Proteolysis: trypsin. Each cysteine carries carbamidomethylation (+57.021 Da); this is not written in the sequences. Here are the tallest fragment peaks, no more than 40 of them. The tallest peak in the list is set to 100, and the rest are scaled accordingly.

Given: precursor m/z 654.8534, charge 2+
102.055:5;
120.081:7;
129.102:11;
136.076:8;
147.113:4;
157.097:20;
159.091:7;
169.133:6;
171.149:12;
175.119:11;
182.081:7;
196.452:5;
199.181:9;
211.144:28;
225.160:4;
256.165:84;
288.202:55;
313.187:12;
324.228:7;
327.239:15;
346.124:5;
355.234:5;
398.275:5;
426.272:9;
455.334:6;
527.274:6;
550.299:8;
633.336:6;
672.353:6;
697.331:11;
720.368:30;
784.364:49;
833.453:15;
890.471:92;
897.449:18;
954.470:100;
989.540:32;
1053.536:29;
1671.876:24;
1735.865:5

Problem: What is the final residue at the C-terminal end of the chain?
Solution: Arginine (R)

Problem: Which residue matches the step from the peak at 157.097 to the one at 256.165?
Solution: Spacing 99.068 -> valine (V), residue mass 99.068.

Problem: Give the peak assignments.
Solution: 175.12 -> y(1) +R; 288.20 -> y(2) +L; 550.30 -> y(4) +FD; 697.33 -> y(5) +M[+15.9949]; 784.36 -> y(6) +S; 897.45 -> y(7) +L; 954.47 -> y(8) +G; 1053.54 -> y(9) +V; 527.27 -> y(9)(2+); 157.10 -> b(2) +VG; 256.17 -> b(3) +V; 355.23 -> b(4) +V; 633.34 -> y(5)-CH4SO; 720.37 -> y(6)-CH4SO; 833.45 -> y(7)-CH4SO; 890.47 -> y(8)-CH4SO; 989.54 -> y(9)-CH4SO; 129.10 -> a(2); 327.24 -> a(4); 313.19 -> internal GVVG; 120.08 -> imm. F

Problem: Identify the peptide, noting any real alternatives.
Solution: VGVVGLSM[+15.9949]FDLR 0.99

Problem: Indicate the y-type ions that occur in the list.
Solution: y1, y2, y4, y5, y6, y7, y8 and y9.

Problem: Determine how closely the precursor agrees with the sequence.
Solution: m/z (calc) = 654.8527; error = +1.1 ppm.

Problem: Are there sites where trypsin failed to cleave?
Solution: It has none.

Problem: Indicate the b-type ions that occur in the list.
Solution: b2, b3 and b4.